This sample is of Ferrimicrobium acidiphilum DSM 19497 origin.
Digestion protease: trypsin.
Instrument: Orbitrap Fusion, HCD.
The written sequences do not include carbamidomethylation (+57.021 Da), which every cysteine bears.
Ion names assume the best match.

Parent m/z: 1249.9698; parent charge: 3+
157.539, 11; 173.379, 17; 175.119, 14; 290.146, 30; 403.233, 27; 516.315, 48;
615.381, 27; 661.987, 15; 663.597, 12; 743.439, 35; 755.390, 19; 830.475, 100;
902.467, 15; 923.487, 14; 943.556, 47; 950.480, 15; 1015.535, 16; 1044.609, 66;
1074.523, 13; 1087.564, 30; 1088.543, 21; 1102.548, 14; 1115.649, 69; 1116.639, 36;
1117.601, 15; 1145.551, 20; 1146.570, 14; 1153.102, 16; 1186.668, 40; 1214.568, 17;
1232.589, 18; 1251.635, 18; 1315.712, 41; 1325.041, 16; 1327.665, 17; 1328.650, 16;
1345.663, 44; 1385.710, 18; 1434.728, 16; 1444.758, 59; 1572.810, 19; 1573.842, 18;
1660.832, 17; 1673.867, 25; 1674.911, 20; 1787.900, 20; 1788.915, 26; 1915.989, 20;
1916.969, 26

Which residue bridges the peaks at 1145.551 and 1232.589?
For a gap of 87.038, the match is serine (S), with residue mass 87.032.

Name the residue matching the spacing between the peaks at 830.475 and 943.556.
The gap amounts to 113.081; the matching residue is leucine or isoleucine (L/I) at residue mass 113.084.

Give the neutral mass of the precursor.
Subtract 1.00728 from the m/z and multiply the result by 3: 3746.888 Da.

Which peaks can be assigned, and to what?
[(175.119, "y1"), (290.146, "y2"), (403.233, "y3"), (516.315, "y4"), (615.381, "y5"), (743.439, "y6"), (830.475, "y7"), (943.556, "y8"), (1044.609, "y9"), (1115.649, "y10"), (1186.668, "y11"), (1315.712, "y12"), (1572.810, "y14"), (1673.867, "y15"), (1787.900, "y16"), (1915.989, "y18"), (755.390, "b8"), (902.467, "b9"), (1074.523, "b11"), (1145.551, "b12"), (1232.589, "b13"), (1345.663, "b14"), (1444.758, "b15"), (1214.568, "b13-H2O"), (1327.665, "b14-H2O"), (1788.915, "y16 13C")]

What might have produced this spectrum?
LVESPGTAFGDASIVTSSIGANTQEEAATLSQVLLDR
Assignment confidence: almost certain

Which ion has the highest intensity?
The ion at m/z 830.475 is y7, corresponding to the last 7 residues (SQVLLDR), charge 1+.

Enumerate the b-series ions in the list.
b8, b9, b11, b12, b13, b14 and b15.